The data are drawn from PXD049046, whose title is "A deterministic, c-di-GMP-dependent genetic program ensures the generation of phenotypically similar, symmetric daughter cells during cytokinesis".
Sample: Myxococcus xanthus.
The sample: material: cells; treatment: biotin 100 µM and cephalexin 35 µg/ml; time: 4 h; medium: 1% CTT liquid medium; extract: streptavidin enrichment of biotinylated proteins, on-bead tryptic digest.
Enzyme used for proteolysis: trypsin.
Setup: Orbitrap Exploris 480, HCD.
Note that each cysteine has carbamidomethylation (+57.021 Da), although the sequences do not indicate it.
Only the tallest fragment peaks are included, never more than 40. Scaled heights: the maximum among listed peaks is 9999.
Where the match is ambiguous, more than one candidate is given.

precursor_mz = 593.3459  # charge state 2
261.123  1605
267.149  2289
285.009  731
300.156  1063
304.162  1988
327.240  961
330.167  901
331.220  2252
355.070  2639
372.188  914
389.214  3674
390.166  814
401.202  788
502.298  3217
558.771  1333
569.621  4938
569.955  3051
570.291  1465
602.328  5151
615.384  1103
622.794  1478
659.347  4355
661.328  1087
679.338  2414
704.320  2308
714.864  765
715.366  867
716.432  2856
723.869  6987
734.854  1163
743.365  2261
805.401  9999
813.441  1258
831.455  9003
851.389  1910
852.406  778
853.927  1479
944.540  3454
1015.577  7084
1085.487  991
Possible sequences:
1. AVAIDTIINQK [99%]
PTMs: none | Monoisotopic mass: 1184.6765 Da | Intensity explained: 34% | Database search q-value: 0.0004 | From protein: ATP synthase subunit alpha (atpA, Q07405) | Protein's organism: Myxococcus xanthus | Peptide ends: one end was not made by the enzyme | Stretches of unproven order: A1-V2, N9-K11
Fragment ions: 300.156 AID internal, 330.167 IDT internal, 372.188 y3-NH3+, 389.214 y3+, 401.202 AIDT internal, 502.298 y4+, 615.384 y5+, 716.432 y6+, 813.441 y7-H2O+, 831.455 y7+, 944.540 y8+, 1015.577 y9+